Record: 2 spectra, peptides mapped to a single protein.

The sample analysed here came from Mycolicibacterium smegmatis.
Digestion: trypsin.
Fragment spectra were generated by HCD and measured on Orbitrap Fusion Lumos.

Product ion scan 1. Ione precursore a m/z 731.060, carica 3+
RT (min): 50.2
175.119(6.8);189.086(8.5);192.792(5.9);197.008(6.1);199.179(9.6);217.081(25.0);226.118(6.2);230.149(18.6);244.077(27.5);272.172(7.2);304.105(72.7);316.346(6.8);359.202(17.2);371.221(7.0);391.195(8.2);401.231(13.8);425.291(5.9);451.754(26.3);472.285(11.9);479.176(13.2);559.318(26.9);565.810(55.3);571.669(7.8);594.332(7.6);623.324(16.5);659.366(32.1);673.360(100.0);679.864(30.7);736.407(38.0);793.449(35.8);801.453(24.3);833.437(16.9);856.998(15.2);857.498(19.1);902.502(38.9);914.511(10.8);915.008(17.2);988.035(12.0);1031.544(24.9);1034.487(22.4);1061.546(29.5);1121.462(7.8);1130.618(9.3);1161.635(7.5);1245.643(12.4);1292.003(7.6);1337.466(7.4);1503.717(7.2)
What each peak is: 175.12: y1; 189.09: a2; 217.08: b2; 230.15: int. TK; 272.17: y2; 359.20: y3; 391.20: int. FDK; 401.23: y7++; 451.75: y8++; 472.29: y4; 479.18: b4; 559.32: y5; 565.81: y10++; 623.32: y11++; 673.36: y6; 679.86: y12++; 736.41: y13++; 801.45: y7; 833.44: b7; 857.00: y15++; 857.50: y15++ iso1; 902.50: y8; 914.51: y16++; 915.01: y16++ iso1; 988.04: y17++; 1031.54: y9; 1061.55: b9; 1130.62: y10; 1245.64: y11
Top hit: TDFDKLIIDVETKNSISPR 99%

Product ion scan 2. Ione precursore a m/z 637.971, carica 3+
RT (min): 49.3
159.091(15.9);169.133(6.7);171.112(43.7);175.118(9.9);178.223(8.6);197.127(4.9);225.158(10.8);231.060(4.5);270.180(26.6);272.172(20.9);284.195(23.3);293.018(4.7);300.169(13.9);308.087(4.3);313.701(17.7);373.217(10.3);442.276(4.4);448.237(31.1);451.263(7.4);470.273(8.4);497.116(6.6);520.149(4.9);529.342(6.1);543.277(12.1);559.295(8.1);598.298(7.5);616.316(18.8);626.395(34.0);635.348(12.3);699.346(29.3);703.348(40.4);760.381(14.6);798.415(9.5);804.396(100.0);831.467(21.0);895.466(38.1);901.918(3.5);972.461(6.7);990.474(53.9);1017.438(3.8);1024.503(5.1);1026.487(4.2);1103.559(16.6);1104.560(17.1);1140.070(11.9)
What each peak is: 171.11: b2; 175.12: y1; 270.18: b3; 448.24: y7++; 451.26: y3; 598.30: y4; 635.35: y5-CH4SO; 699.35: y5; 798.42: y6; 831.47: y7-CH4SO; 895.47: y7; 1017.44: b10; 1024.50: y8
Top hit: GLVVSSDDDEPVTM[Oxidation]YLR 99%

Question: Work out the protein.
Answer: DNA-directed RNA polymerase subunit alpha (rpoA, A0QSL8).

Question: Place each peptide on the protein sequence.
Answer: GLVVSSDDDEPVTMYLR (82-98), TDFDKLIIDVETKNSISPR (187-205).

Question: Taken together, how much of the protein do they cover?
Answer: Out of 350 residues, 36; that is 10%.